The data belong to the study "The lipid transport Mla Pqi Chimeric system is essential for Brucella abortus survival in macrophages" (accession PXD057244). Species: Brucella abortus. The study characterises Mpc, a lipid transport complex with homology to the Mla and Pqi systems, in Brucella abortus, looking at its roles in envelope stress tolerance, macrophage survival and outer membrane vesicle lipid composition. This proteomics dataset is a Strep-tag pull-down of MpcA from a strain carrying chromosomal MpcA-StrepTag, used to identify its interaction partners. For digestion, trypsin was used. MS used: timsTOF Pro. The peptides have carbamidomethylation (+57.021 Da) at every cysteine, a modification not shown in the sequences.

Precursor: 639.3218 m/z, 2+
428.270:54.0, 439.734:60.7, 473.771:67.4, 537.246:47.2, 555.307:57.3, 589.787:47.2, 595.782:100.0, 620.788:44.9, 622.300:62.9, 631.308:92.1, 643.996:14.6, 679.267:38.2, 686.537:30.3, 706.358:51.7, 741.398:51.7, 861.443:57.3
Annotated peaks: 428.270 (y3 +RPR) | 741.398 (y6 +SPE) | 439.734 (y7(2+) +H) | 537.246 (b5) | 861.443 (y7-17)
Best hit: NADVHSPERPR, probability 90%
Elemental formula: C52H84N20O18 | Theoretical neutral mass: 1276.6272 Da | Intensity explained: 31% | Backbone bonds with an ion: 3 of 10 | Order not shown by the fragments: N1-V4, S6-E8, R9-R11